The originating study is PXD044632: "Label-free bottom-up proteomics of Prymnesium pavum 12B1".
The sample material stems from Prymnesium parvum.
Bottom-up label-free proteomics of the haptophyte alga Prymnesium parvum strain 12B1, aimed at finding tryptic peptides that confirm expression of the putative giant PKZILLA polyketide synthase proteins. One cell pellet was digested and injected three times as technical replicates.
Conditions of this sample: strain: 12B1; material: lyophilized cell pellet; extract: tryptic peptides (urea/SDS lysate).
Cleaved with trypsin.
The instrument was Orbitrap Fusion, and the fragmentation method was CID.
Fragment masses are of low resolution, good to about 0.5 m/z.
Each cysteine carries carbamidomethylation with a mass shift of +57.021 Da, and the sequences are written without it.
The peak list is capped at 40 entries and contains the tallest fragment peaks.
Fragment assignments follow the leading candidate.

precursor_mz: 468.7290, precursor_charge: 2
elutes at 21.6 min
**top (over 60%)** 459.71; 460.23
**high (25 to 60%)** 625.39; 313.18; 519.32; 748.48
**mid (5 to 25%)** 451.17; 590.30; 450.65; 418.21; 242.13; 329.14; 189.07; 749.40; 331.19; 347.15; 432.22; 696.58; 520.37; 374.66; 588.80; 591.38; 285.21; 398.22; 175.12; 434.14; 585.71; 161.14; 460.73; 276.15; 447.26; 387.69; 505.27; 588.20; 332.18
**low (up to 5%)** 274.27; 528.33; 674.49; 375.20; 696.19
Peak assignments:
mz,ion
161.14,a2
175.12,y1
189.07,b2
274.27,y2
276.15,b3
313.18,y3-H2O
329.14,b4-H2O
331.19,y3
347.15,b4
374.66,y8 2+
418.21,b5
432.22,y4
459.71,precursor-H2O 2+
505.27,b6
519.32,y5
520.37,y5 iso1
588.20,b7-H2O
590.30,y6
591.38,y6 iso1
748.48,y8
749.40,y8 iso1
Proposed peptides: {"GMSAASTGVR": "very strong, 99%"}
Chemical formula: C36H65N13O14S | Precursor mass error: -6.4 ppm | Share of listed intensity explained: 58% | Bonds covered: 8 of 9 | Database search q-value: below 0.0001 | From protein: Rho-GAP domain-containing protein (AB1Y20_021421, A0AB34JM14) | Protein positions: 320-329 | Taxon: Prymnesium parvum | Observed mass: 935.443 Da